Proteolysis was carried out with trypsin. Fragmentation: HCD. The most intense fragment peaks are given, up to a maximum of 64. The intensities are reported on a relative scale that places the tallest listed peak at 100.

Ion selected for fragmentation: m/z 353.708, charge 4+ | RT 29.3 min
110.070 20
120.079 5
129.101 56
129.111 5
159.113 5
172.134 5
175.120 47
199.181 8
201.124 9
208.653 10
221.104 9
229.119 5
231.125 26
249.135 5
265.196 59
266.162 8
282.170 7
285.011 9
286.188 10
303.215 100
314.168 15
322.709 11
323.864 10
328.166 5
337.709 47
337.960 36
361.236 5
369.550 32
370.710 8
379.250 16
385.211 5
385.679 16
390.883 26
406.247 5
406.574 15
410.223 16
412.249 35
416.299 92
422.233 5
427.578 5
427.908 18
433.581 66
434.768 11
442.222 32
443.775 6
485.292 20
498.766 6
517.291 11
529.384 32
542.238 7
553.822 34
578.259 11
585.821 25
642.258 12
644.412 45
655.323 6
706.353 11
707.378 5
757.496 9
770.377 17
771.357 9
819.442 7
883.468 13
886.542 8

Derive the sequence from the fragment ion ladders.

Precursor m/z = 353.708, charge = 4+, neutral mass = 1410.803 Da.

y series (read from the C-terminus; start 19.018, water plus a proton):
y1 175.120: +156.102 = R
y2 303.215: +128.095 = K
y3 416.299: +113.084 = L/I
y4 529.384: +113.085 = L/I
y5 644.412: +115.028 = D
y6 757.496: +113.084 = L/I
y7 886.542: +129.046 = E
From: last y ion; to: whole peptide (MH+); difference: 525.27 = residues left unassigned

For the b series, read from the N-terminus and start from a proton (1.007):
b(n) 379.250: +378.243 = residues left unassigned
b(n) 655.323: +276.073 = tentatively E + M(+15.99), order unknown

Between the cleavages of b 379.250 and y 886.542, by the precursor mass: 147.03 = M(+15.99)

These steps get as far as [378.243 Da]M(+15.99)ELDLLKR, leaving the gaps open. Mass does not tell L from I, so L stands for either.

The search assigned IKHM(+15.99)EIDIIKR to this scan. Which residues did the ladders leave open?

378.243: IKH, 378.238 by calculation
Whole peptide: calculated 1410.802 Da, measured 1410.803.

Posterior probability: 0.99
Explained peaks: 110.070 (imm(H)) | 175.120 (y1+) | 201.124 (internal ID-CO) | 208.653 (y3++) | 229.119 (internal ID) | 265.196 (y4++) | 266.162 (internal KH) | 286.188 (y2-NH3+) | 303.215 (y2+) | 322.709 (y5++) | 328.166 (b5++) | 337.709 (precursor-CH4SO++++) | 337.960 (precursor-CH4SO++++ isotope) | 361.236 (b3-H2O+) | 379.250 (b3+) | 390.883 (y9+++) | 416.299 (y3+) | 433.581 (y10+++) | 434.768 (y7-H2O++) | 442.222 (b7++) | 443.775 (y7++) | 485.292 (y8-CH4SO++) | 498.766 (b8++) | 517.291 (y8++) | 529.384 (y4+) | 542.238 (internal KHM(+15.99)E) | 553.822 (y9-CH4SO++) | 585.821 (y9++) | 644.412 (y5+) | 655.323 (b5+) | 757.496 (y6+) | 819.442 (b7-CH4SO+) | 886.542 (y7+)